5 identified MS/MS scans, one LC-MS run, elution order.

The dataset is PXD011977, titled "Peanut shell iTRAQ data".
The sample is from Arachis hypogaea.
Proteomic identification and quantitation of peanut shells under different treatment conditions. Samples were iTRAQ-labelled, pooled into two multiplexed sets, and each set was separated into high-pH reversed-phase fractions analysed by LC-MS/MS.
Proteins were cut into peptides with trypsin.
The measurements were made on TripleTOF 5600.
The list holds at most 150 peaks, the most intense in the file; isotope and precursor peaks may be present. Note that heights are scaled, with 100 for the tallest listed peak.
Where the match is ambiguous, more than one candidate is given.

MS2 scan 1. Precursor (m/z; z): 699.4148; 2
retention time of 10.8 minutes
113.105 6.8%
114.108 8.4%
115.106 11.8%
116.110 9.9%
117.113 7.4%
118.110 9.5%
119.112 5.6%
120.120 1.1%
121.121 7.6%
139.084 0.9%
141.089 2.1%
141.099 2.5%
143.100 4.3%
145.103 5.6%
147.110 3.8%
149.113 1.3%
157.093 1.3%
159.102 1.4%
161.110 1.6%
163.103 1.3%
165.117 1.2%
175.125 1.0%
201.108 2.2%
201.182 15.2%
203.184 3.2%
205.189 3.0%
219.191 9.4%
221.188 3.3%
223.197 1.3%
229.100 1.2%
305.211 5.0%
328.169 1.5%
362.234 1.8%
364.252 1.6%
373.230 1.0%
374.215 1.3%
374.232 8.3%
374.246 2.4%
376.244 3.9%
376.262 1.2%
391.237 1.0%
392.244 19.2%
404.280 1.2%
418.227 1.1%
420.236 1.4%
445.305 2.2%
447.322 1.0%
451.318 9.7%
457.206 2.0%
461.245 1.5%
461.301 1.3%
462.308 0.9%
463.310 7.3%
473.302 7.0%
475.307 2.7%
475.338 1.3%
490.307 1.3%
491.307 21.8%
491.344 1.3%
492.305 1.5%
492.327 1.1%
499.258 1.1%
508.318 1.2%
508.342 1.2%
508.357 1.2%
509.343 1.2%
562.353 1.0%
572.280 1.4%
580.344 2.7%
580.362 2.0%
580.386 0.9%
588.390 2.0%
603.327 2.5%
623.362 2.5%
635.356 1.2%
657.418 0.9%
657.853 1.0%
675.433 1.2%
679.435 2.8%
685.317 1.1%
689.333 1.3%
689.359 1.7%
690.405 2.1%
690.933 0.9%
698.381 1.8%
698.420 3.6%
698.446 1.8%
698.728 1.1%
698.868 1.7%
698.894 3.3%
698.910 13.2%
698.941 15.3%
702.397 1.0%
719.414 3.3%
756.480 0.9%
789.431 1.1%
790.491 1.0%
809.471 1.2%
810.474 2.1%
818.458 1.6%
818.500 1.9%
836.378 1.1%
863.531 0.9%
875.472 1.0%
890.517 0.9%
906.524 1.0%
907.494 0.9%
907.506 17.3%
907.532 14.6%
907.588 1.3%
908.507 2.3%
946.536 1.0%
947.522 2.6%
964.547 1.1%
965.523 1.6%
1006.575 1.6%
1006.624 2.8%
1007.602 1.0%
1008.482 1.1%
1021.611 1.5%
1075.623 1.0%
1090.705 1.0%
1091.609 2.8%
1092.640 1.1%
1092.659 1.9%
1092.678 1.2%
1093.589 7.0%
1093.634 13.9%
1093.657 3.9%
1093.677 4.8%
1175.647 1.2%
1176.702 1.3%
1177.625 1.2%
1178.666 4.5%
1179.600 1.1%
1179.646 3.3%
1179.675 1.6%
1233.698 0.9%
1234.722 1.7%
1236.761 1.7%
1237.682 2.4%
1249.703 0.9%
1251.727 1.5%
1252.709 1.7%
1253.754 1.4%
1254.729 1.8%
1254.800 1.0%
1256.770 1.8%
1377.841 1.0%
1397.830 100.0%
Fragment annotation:
- 113.105: tag reporter
- 114.108: tag reporter
- 115.106: tag reporter
- 116.110: tag reporter
- 117.113: tag reporter
- 118.110: tag reporter
- 119.112: tag reporter
- 120.120: tag reporter
- 121.121: tag reporter
- 328.169: VPM internal
- 364.252: a1
- 392.244: b1
- 451.318: y1
- 463.310: a2
- 473.302: b2-H2O
- 491.307: b2
- 562.353: y2-H2O
- 580.362: y2
- 679.435: y3
- 690.405: p-H2O^2
- 719.414: b4
- 810.474: y4
- 907.532: y5
- 947.522: b6
- 1006.575: y6
- 1397.830: p
Putative peptide: [iTRAQ8plex]-SVPMVEK[iTRAQ8plex]
Probability correct: 99%

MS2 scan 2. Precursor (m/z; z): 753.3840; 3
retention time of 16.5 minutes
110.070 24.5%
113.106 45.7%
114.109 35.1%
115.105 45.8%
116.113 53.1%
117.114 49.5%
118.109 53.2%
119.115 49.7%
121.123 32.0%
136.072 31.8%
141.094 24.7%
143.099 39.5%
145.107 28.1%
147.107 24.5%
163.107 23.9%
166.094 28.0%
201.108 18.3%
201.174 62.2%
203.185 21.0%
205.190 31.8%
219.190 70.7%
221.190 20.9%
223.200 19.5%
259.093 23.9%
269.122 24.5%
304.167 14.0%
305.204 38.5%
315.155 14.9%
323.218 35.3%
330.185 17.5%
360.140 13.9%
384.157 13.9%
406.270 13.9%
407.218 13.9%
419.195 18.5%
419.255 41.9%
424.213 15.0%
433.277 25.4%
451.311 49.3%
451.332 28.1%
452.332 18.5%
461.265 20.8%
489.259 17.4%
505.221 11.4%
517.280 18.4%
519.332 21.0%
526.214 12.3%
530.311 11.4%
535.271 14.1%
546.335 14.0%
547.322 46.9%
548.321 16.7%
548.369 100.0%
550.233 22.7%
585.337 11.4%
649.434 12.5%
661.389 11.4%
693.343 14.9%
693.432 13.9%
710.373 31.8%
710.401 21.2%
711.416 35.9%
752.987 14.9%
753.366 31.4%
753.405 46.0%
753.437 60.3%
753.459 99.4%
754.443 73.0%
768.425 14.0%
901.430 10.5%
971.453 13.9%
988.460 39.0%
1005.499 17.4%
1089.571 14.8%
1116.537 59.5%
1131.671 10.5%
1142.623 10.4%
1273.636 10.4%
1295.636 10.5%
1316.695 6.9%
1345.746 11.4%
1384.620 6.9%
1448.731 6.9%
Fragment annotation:
- 113.106: tag reporter
- 114.109: tag reporter
- 115.105: tag reporter
- 116.113: tag reporter
- 117.114: tag reporter
- 118.109: tag reporter
- 119.115: tag reporter
- 269.122: PGN internal
- 419.255: b1
- 451.311: y1
- 547.322: b2
- 548.321: b2 isotope
- 548.369: y2
- 693.343: y9^2
- 710.373: b3
- 971.453: b5-NH3
- 988.460: b5
- 1116.537: b6
- 1142.623: y7
- 1384.620: b9
Putative peptide: [iTRAQ8plex]-NQYYDQPGNYYPK[iTRAQ8plex]
Probability correct: 99%

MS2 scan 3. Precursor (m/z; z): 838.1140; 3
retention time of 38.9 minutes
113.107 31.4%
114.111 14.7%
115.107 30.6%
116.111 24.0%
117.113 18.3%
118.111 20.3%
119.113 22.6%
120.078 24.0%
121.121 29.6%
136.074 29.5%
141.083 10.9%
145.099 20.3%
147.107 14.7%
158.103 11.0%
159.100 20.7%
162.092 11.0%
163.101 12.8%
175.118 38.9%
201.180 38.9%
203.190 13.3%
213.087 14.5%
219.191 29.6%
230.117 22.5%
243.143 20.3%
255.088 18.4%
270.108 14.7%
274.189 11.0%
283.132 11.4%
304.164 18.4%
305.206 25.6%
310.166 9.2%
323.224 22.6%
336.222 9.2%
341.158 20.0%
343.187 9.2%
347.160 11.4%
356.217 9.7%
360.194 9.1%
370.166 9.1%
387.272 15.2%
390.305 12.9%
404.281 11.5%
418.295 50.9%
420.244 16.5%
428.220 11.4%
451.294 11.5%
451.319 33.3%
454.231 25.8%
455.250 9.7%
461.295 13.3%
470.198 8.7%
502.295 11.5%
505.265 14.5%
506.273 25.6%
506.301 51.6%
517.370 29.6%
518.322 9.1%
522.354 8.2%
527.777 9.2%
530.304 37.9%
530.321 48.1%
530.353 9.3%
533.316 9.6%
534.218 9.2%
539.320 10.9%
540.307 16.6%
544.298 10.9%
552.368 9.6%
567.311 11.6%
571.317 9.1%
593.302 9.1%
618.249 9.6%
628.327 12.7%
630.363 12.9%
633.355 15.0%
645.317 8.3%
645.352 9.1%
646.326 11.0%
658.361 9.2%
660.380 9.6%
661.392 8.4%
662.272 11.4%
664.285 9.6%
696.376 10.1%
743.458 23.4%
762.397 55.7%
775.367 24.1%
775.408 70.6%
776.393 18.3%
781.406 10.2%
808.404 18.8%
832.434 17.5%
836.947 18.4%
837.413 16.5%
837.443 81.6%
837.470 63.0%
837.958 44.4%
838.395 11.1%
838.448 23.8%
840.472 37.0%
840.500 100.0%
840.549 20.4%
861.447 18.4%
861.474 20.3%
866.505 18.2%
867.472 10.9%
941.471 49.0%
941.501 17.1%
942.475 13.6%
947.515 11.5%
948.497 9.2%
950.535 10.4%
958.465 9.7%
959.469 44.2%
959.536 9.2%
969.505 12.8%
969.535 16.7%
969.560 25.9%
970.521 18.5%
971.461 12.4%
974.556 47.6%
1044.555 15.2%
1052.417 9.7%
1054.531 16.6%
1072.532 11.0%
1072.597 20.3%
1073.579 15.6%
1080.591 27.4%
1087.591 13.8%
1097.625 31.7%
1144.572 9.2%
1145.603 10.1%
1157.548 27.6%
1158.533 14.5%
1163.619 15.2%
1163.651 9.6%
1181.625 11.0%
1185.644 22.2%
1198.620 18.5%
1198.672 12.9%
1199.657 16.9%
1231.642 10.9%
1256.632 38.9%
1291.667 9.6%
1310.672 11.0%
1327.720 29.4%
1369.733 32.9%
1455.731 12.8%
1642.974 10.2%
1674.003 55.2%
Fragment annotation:
- 113.107: tag reporter
- 114.111: tag reporter
- 115.107: tag reporter
- 116.111: tag reporter
- 117.113: tag reporter
- 118.111: tag reporter
- 119.113: tag reporter
- 121.121: tag reporter
- 175.118: y1
- 243.143: y4-NH3^2
- 274.189: y2
- 387.272: y3
- 502.295: y4
- 630.363: y5
- 832.434: p-NH3^3
- 840.500: y7
- 941.471: b7-H2O
- 942.475: b7-H2O isotope
- 959.469: b7
- 969.535: y8
- 1054.531: b8-H2O
- 1181.625: y10-NH3
- 1185.644: b9
- 1198.620: y10
- 1310.672: y11-NH3
Putative peptide: [iTRAQ8plex]-SNPGDPSILETQEPLQDLVR
Probability correct: 99%

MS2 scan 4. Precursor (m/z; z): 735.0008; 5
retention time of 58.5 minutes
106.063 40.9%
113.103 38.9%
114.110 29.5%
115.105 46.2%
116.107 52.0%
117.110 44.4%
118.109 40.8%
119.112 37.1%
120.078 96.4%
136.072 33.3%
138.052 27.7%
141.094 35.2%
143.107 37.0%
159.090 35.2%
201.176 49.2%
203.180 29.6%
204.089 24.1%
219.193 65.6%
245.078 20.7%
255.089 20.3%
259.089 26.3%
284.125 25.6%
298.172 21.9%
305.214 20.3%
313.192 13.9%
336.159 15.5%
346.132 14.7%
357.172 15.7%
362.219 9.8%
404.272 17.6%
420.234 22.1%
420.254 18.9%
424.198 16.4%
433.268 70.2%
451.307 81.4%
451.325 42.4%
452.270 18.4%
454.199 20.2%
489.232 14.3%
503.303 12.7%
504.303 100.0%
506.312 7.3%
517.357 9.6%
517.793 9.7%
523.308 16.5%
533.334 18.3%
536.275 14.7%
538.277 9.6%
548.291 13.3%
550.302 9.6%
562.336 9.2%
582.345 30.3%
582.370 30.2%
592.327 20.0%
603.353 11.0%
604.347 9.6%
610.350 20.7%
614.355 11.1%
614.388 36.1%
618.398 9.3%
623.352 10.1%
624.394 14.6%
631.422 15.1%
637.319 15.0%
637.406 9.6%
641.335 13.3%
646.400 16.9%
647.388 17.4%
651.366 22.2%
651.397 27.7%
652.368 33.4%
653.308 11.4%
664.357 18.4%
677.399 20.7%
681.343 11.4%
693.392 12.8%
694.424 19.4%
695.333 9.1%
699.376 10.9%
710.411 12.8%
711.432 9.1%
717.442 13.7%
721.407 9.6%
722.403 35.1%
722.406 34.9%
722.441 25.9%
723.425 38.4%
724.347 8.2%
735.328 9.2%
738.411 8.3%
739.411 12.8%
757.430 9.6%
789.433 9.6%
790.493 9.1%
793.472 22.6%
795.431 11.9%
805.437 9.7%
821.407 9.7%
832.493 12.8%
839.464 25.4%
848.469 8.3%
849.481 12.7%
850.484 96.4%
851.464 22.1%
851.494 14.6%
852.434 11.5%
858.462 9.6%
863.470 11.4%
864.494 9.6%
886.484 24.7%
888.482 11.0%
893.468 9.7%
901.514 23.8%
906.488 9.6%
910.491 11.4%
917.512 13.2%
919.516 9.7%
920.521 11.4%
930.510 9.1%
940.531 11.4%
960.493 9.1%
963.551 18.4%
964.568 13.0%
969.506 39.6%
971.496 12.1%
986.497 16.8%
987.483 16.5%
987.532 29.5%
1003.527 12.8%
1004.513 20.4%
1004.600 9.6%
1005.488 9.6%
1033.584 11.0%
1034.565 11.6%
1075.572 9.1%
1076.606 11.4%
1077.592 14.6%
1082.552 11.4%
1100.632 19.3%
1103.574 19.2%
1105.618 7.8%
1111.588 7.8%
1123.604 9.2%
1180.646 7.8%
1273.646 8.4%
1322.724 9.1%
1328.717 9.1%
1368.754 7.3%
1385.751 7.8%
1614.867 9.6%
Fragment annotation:
- 113.103: tag reporter
- 114.110: tag reporter
- 115.105: tag reporter
- 116.107: tag reporter
- 117.110: tag reporter
- 118.109: tag reporter
- 119.112: tag reporter
- 159.090: imm(W)
- 420.234: y4^2
- 433.268: b2
- 451.325: y1
- 504.303: b3
- 582.370: y2
- 637.319: y8^2
- 651.366: b4
- 693.392: y3-NH3
- 710.411: y3
- 722.406: b5
- 839.464: y4
- 850.484: b7
- 851.494: b7 isotope
- 893.468: y5-NH3
- 910.491: y5
- 963.551: b8
- 1105.618: b10
- 1273.646: y8
Putative peptide: [iTRAQ8plex]-GAAFAAGLAAGIWK[iTRAQ8plex]EDFIFDTAEQMK[iTRAQ8plex]
Probability correct: 90%

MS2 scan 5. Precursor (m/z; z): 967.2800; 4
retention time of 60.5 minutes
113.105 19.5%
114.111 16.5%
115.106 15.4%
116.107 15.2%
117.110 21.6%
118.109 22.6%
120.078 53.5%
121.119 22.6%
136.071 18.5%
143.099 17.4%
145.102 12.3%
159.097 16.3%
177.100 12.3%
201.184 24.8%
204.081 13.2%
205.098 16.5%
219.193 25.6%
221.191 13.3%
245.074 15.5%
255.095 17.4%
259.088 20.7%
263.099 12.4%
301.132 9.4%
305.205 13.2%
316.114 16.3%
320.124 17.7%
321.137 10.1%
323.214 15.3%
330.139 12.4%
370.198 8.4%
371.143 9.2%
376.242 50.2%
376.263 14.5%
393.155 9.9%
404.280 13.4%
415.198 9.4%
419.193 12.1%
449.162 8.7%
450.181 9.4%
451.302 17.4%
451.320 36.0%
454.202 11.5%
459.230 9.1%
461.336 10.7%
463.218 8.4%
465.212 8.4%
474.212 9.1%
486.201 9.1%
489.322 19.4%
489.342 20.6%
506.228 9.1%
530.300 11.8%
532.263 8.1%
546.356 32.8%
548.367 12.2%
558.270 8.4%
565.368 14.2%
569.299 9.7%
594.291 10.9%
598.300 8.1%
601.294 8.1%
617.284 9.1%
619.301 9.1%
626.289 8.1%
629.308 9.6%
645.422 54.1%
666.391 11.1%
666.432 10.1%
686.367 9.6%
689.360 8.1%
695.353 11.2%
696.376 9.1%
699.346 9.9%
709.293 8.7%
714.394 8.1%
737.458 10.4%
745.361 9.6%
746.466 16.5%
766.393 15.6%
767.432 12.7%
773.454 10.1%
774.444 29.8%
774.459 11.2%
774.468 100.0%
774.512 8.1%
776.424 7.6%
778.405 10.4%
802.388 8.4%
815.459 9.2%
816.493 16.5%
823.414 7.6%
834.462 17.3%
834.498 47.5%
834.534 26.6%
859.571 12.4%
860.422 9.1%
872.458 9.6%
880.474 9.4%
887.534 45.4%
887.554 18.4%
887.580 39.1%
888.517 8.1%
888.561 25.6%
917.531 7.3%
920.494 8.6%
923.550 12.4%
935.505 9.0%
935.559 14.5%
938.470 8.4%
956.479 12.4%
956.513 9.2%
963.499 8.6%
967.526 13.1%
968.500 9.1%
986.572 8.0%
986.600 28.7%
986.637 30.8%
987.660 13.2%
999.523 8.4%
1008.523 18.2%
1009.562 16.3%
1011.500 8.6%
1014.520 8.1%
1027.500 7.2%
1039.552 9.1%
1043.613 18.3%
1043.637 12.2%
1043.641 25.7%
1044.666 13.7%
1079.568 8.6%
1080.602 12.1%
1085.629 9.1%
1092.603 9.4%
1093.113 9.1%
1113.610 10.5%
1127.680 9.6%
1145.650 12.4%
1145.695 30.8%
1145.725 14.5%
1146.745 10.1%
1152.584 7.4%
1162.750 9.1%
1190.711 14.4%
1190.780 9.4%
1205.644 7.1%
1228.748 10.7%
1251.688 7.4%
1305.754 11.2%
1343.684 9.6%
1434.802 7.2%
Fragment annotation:
- 113.105: tag reporter
- 114.111: tag reporter
- 115.106: tag reporter
- 116.107: tag reporter
- 117.110: tag reporter
- 118.109: tag reporter
- 121.119: tag reporter
- 316.114: DEA internal
- 320.124: GFD internal
- 419.193: VGFD internal
- 451.320: y1
- 459.230: M[Oxidation]PLT internal
- 461.336: a2
- 489.342: b2
- 546.356: b3
- 565.368: y2
- 645.422: b4
- 737.458: y4
- 774.468: b5
- 815.459: y12^2
- 816.493: y5-H2O
- 834.498: y5
- 887.554: b6
- 917.531: y6-H2O
- 935.559: y6
- 986.637: b7
- 1043.641: b8
- 1127.680: y8-H2O
- 1145.695: y8
- 1190.711: b9
- 1305.754: b10
- 1434.802: b11
Putative peptide: [iTRAQ8plex]-AIGVELVGFDEAIATADFISLHM[Oxidation]PLTPATNK[iTRAQ8plex]
Probability correct: 98%